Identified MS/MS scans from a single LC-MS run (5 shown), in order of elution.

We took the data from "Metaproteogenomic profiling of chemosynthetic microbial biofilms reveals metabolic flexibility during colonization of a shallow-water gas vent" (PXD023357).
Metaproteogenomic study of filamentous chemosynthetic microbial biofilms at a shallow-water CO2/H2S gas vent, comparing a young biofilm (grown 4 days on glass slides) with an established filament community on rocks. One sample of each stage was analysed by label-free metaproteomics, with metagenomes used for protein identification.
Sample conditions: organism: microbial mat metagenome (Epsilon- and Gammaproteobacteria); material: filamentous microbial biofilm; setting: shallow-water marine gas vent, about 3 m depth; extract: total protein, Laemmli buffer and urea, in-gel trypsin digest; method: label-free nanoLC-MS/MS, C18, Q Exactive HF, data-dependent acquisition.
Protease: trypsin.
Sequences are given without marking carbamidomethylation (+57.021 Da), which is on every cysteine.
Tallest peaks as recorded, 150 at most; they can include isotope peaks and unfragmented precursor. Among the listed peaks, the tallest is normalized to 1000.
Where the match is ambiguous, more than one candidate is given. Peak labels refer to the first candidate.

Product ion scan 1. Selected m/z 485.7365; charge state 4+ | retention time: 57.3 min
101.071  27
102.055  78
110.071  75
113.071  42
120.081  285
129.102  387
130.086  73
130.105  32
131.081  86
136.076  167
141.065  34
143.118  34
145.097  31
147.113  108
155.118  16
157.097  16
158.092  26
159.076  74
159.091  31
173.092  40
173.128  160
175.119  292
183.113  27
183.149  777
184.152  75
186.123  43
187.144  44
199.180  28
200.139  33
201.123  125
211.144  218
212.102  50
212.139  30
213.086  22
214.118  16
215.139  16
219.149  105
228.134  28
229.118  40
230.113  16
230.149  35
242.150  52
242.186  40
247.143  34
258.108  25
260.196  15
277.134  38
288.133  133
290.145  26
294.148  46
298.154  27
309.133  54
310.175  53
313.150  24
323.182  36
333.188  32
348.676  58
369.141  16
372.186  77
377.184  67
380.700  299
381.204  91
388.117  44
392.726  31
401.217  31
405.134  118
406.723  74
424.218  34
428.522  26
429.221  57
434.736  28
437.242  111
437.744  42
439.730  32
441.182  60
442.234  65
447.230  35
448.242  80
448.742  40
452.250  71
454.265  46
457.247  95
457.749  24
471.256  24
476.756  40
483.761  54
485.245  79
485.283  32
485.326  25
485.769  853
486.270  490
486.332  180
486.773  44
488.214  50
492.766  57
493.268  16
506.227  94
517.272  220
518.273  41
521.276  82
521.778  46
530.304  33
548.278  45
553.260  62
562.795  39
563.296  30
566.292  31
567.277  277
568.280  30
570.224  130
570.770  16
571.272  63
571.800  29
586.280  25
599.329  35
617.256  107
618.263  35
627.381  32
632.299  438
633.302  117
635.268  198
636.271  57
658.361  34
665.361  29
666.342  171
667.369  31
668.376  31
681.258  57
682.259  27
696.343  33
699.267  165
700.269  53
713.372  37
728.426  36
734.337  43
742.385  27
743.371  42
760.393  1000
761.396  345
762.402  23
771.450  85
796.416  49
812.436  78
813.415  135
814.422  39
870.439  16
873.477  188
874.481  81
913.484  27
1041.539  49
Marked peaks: 147.113 -> y(1) +K | 294.148 -> y(2) +M(ox) | 441.182 -> y(3) +M(ox) | 570.224 -> y(4) +E | 699.267 -> y(5) +E | 186.123 -> b(2) +KG | 323.182 -> b(3) +H | 599.329 -> b(5) +YL | 713.372 -> b(6) +N | 812.436 -> b(7) +V | 406.723 -> b(7)^2 | 913.484 -> b(8) +T | 457.247 -> b(8)^2 | 492.766 -> b(9)^2 +A | 1041.539 -> b(10) +G | 521.276 -> b(10)^2 | 571.800 -> b(11)^2 +T | 129.102 -> y(1)-H2O | 130.086 -> y(1)-NH3 | 230.149 -> y(2)-CH4SO | 377.184 -> y(3)-CH4SO | 506.227 -> y(4)-CH4SO | 635.268 -> y(5)-CH4SO | 681.258 -> y(5)-H2O | 734.337 -> y(6)-CH4SO | 696.343 -> b(6)-NH3 | 348.676 -> b(6)-NH3^2 | 448.242 -> b(8)-H2O^2 | 483.761 -> b(9)-H2O^2 | 562.795 -> b(11)-H2O^2 | 102.055 -> E immonium | 110.071 -> H immonium | 136.076 -> Y immonium | 130.105 -> y(1)-H2O+i | 448.742 -> b(8)-H2O^2+i | 457.749 -> b(8)^2+i | 493.268 -> b(9)^2+i | 521.778 -> b(10)^2+i | 563.296 -> b(11)-H2O^2+i | 636.271 -> y(5)-CH4SO+i | 682.259 -> y(5)-H2O+i | 700.269 -> y(5)+i
Rank 1: KGHYLNVTAGTVEEM(ox)M(ox)K
Estimated probability: 0.99

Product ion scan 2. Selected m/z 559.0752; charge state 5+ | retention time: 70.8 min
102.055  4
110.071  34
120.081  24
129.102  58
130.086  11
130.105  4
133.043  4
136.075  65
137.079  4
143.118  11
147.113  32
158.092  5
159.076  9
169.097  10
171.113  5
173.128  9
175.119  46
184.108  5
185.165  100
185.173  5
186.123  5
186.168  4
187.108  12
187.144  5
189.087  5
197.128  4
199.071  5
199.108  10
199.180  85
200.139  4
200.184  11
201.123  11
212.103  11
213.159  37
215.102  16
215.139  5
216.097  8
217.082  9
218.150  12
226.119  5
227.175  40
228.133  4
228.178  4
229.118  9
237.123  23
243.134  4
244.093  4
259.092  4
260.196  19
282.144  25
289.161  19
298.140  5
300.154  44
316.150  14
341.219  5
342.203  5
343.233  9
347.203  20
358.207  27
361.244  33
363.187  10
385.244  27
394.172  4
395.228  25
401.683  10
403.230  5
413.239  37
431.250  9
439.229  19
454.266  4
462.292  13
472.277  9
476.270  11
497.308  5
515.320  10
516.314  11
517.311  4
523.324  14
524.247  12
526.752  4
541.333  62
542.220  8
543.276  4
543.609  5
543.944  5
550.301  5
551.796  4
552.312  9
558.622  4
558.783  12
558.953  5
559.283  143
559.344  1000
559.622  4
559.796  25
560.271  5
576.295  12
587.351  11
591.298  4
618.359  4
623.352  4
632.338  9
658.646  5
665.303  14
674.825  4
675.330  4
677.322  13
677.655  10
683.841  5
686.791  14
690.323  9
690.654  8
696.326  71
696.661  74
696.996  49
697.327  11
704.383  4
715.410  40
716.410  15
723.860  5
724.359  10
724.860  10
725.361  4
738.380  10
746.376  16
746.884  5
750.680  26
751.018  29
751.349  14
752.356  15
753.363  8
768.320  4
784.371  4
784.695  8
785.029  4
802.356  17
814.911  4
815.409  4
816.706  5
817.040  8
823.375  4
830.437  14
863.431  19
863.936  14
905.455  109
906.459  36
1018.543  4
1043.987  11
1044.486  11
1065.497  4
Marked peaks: 175.119 -> y(1) +R | 618.359 -> y(5) | 715.410 -> y(6) +P | 358.207 -> y(6)^2 | 830.437 -> y(7) +D | 551.796 -> y(10)^2 +SGK | 746.376 -> y(15)^2 | 814.911 -> y(16)^2 +H | 543.609 -> y(16)^3 | 863.431 -> y(17)^2 +P | 677.322 -> y(20)^3 +GSC | 1043.987 -> y(21)^2 +G | 696.326 -> y(21)^3 | 750.680 -> y(22)^3 +Y | 784.371 -> y(23)^3 +T | 227.175 -> b(2) +II | 158.092 -> y(1)-NH3 | 543.276 -> y(10)-NH3^2 | 199.180 -> a(2) | 298.140 -> int VDT-H2O | 316.150 -> int VDT | 110.071 -> H immonium | 120.081 -> F immonium | 133.043 -> C(cam) immonium | 136.075 -> Y immonium | 137.079 -> Y immonium+i | 200.184 -> a(2)+i | 228.178 -> b(2)+i | 543.944 -> y(16)^3+i | 677.655 -> y(20)^3+i | 696.661 -> y(21)^3+i | 696.996 -> y(21)^3+2i | 697.327 -> y(21)^3+3i | 716.410 -> y(6)+i | 746.884 -> y(15)^2+i | 751.018 -> y(22)^3+i | 751.349 -> y(22)^3+2i | 815.409 -> y(16)^2+i | 863.936 -> y(17)^2+i | 1044.486 -> y(21)^2+i
Rank 1: IIVDTYGGSCPHGGGAFSGKDPTKVDR
Estimated probability: 0.90

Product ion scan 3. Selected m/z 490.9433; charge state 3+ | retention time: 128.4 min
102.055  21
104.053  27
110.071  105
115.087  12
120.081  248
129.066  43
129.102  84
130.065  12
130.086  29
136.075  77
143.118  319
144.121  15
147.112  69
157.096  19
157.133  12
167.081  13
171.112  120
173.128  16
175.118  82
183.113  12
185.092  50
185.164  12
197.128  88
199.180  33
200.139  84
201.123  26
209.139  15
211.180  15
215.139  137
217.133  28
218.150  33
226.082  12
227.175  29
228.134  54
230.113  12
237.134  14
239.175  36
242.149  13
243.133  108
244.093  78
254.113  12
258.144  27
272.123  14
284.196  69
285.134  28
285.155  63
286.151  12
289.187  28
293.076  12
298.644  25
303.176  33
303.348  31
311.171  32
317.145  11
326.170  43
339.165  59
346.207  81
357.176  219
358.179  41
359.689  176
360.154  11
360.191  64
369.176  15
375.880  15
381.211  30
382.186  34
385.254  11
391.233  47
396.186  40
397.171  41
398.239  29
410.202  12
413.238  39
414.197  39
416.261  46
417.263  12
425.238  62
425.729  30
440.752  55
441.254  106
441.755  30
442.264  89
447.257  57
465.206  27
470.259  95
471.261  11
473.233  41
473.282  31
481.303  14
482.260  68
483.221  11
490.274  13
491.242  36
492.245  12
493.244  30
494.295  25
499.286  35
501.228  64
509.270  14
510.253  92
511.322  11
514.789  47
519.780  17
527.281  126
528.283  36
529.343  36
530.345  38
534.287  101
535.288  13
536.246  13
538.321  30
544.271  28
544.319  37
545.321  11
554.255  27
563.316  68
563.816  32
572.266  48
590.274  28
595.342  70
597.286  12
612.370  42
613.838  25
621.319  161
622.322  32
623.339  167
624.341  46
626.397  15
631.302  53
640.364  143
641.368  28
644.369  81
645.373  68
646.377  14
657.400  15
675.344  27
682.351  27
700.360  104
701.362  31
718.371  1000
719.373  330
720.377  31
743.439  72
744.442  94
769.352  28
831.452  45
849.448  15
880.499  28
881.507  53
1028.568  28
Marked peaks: 147.112 -> y(1) +K | 218.150 -> y(2) +A | 289.187 -> y(3) +A | 346.207 -> y(4) +G | 447.257 -> y(5) +T | 534.287 -> y(6) +S | 621.319 -> y(7) +S | 718.371 -> y(8) +P | 359.689 -> y(8)^2 | 831.452 -> y(9) +I | 171.112 -> b(2) +GI | 284.196 -> b(3) +L | 413.238 -> b(4) +E | 527.281 -> b(5) +N | 640.364 -> b(6) +I | 129.102 -> y(1)-H2O | 130.086 -> y(1)-NH3 | 200.139 -> y(2)-H2O | 201.123 -> y(2)-NH3 | 700.360 -> y(8)-H2O | 509.270 -> b(5)-H2O | 510.253 -> b(5)-NH3 | 623.339 -> b(6)-NH3 | 143.118 -> a(2) | 499.286 -> a(5) | 612.370 -> a(6) | 129.066 -> int GA | 157.096 -> int PS-CO | 167.081 -> int PS-H2O | 185.092 -> int PS | 199.180 -> int IL-CO | 215.139 -> int LE-CO | 226.082 -> int EN-H2O | 227.175 -> int IL | 228.134 -> int NI | 230.113 -> int TGA | 243.133 -> int LE | 244.093 -> int EN | 254.113 -> int PSS-H2O | 272.123 -> int PSS | 317.145 -> int STGA | 339.165 -> int LEN-H2O | 357.176 -> int LEN | 470.259 -> int ILEN | 501.228 -> int PSSTGA | 102.055 -> E immonium | 144.121 -> a(2)+i | 358.179 -> int LEN+i | 360.191 -> y(8)^2+i | 471.261 -> int ILEN+i | 528.283 -> b(5)+i | 535.288 -> y(6)+i | 622.322 -> y(7)+i | 624.341 -> b(6)-NH3+i | 641.368 -> b(6)+i | 701.362 -> y(8)-H2O+i | 719.373 -> y(8)+i | 720.377 -> y(8)+2i
Rank 1: GILENIIPSSTGAAK
Estimated probability: 0.99

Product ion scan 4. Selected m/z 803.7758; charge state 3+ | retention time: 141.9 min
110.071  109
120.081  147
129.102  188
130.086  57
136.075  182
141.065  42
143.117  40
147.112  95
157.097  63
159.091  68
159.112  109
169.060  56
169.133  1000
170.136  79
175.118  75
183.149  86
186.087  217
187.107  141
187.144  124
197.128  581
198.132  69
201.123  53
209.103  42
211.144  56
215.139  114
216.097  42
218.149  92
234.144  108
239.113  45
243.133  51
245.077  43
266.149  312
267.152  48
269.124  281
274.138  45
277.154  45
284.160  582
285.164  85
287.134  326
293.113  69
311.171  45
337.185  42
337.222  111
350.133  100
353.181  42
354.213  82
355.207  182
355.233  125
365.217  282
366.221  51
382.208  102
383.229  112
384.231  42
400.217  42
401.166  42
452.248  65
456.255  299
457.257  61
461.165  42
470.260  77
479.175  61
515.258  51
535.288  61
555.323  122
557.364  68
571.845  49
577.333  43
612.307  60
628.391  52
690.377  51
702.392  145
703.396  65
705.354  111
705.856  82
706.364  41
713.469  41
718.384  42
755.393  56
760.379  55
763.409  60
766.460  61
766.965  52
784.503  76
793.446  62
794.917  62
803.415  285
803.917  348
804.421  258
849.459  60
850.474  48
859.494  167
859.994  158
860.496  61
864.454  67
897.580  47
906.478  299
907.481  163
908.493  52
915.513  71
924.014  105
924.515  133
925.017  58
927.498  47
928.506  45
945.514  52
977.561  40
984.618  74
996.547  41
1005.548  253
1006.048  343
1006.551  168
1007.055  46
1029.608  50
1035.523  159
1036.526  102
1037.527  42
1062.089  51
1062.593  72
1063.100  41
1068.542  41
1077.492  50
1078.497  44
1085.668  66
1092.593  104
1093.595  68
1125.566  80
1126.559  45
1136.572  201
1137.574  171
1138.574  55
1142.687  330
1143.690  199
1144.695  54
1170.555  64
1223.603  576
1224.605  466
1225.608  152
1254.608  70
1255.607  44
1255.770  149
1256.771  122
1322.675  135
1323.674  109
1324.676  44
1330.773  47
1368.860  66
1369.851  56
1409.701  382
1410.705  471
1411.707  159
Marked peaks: 147.112 -> y(1) +K | 234.144 -> y(2) +S | 557.364 -> y(5) +PLI | 713.469 -> y(6) +R | 784.503 -> y(7) +A | 897.580 -> y(8) +I | 984.618 -> y(9) +S | 1085.668 -> y(10) +T | 1142.687 -> y(11) +G | 571.845 -> y(11)^2 | 1255.770 -> y(12) +L | 628.391 -> y(12)^2 | 1368.860 -> y(13) +L | 766.460 -> y(14)^2 +Y | 859.494 -> y(16)^2 +GE | 924.014 -> y(17)^2 +E | 1005.548 -> y(18)^2 +Y | 1062.089 -> y(19)^2 +I | 186.087 -> b(2) +AN | 287.134 -> b(3) +T | 400.217 -> b(4) +I | 129.102 -> y(1)-H2O | 130.086 -> y(1)-NH3 | 996.547 -> y(18)-H2O^2 | 169.060 -> b(2)-NH3 | 269.124 -> b(3)-H2O | 382.208 -> b(4)-H2O | 350.133 -> int YEG | 479.175 -> int YEGE | 136.075 -> Y immonium | 766.965 -> y(14)^2+i | 859.994 -> y(16)^2+i | 860.496 -> y(16)^2+2i | 924.515 -> y(17)^2+i | 925.017 -> y(17)^2+2i | 1006.048 -> y(18)^2+i | 1006.551 -> y(18)^2+2i | 1007.055 -> y(18)^2+3i | 1062.593 -> y(19)^2+i | 1063.100 -> y(19)^2+2i | 1143.690 -> y(11)+i | 1144.695 -> y(11)+2i | 1256.771 -> y(12)+i
Rank 1: ANTIYEGEYLLGTSIARPLISK
Estimated probability: 0.99

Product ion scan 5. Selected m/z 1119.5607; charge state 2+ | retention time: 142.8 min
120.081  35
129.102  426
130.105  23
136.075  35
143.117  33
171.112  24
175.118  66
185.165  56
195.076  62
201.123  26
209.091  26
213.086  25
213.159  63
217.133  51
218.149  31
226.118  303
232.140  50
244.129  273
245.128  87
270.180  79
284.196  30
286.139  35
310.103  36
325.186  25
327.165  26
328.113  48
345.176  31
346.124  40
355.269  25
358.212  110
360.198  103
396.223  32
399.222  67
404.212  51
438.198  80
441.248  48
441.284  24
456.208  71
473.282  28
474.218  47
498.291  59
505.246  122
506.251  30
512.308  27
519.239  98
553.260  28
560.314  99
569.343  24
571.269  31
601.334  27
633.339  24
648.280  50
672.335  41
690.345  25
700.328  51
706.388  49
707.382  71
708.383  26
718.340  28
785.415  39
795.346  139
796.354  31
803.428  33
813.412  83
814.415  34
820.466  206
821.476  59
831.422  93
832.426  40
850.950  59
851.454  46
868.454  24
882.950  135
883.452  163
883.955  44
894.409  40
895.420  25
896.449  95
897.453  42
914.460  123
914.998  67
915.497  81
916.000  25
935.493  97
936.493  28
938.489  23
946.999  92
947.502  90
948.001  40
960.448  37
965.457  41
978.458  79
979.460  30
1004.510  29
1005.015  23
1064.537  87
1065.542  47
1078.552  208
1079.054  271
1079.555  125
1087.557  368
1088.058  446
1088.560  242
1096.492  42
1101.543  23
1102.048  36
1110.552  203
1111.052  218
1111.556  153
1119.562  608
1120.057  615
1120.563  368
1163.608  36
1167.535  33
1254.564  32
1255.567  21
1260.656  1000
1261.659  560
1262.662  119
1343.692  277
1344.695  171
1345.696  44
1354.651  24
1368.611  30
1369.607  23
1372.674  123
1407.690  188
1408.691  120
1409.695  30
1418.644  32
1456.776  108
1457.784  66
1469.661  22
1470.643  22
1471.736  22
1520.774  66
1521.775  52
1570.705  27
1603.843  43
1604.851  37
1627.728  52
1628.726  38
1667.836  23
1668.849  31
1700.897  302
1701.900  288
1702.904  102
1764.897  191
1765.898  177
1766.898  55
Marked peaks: 175.118 -> y(1) +R | 232.140 -> y(2) +G | 360.198 -> y(3) +Q | 473.282 -> y(4) +I | 560.314 -> y(5) +S | 707.382 -> y(6) +F | 820.466 -> y(7) +I | 935.493 -> y(8) +D | 1064.537 -> y(9) +E | 1163.608 -> y(10) +V | 1260.656 -> y(11) +P | 1407.690 -> y(12) +M(ox) | 1520.774 -> y(13) +L | 1667.836 -> y(14) +F | 1764.897 -> y(15) +P | 882.950 -> y(15)^2 | 946.999 -> y(16)^2 +K | 1004.510 -> y(17)^2 +D | 346.124 -> b(3) +ETD | 474.218 -> b(4) +K | 571.269 -> b(5) +P | 718.340 -> b(6) +F | 831.422 -> b(7) +L | 978.458 -> b(8) +M(ox) | 1418.644 -> b(12) | 1343.692 -> y(12)-CH4SO | 1456.776 -> y(13)-CH4SO | 1603.843 -> y(14)-CH4SO | 1700.897 -> y(15)-CH4SO | 850.950 -> y(15)-CH4SO^2 | 914.998 -> y(16)-CH4SO^2 | 938.489 -> y(16)-NH3^2 | 213.086 -> b(2)-H2O | 328.113 -> b(3)-H2O | 456.208 -> b(4)-H2O | 553.260 -> b(5)-H2O | 700.328 -> b(6)-H2O | 813.412 -> b(7)-H2O | 914.460 -> b(8)-CH4SO | 960.448 -> b(8)-H2O | 1354.651 -> b(12)-CH4SO | 690.345 -> a(6) | 803.428 -> a(7) | 1087.557 -> parent-CH4SO^2 | 1110.552 -> parent-H2O^2 | 1119.562 -> parent^2 | 201.123 -> int SI | 217.133 -> int PF-CO | 244.129 -> int DK | 245.128 -> int PF | 327.165 -> int TDK-H2O | 345.176 -> int TDK | 358.212 -> int PFL | 505.246 -> int PFLM(ox) | 120.081 -> F immonium | 506.251 -> int PFLM(ox)+i | 708.383 -> y(6)+i | 814.415 -> b(7)-H2O+i | 821.476 -> y(7)+i | 832.426 -> b(7)+i | 851.454 -> y(15)-CH4SO^2+i | 883.452 -> y(15)^2+i | 883.955 -> y(15)^2+2i | 915.497 -> y(16)-CH4SO^2+i | 916.000 -> y(16)-CH4SO^2+2i | 936.493 -> y(8)+i | 947.502 -> y(16)^2+i | 948.001 -> y(16)^2+2i | 979.460 -> b(8)+i | 1005.015 -> y(17)^2+i | 1065.542 -> y(9)+i | 1088.058 -> parent-CH4SO^2+i | 1088.560 -> parent-CH4SO^2+2i | 1111.052 -> parent-H2O^2+i | 1111.556 -> parent-H2O^2+2i | 1120.057 -> parent^2+i | 1120.563 -> parent^2+2i | 1261.659 -> y(11)+i | 1262.662 -> y(11)+2i | 1344.695 -> y(12)-CH4SO+i | 1345.696 -> y(12)-CH4SO+2i | 1408.691 -> y(12)+i | 1409.695 -> y(12)+2i | 1457.784 -> y(13)-CH4SO+i | 1521.775 -> y(13)+i | 1604.851 -> y(14)-CH4SO+i | 1668.849 -> y(14)+i | 1701.900 -> y(15)-CH4SO+i | 1702.904 -> y(15)-CH4SO+2i | 1765.898 -> y(15)+i | 1766.898 -> y(15)+2i
Rank 1: ETDKPFLM(ox)PVEDIFSIQGR
Estimated probability: 0.99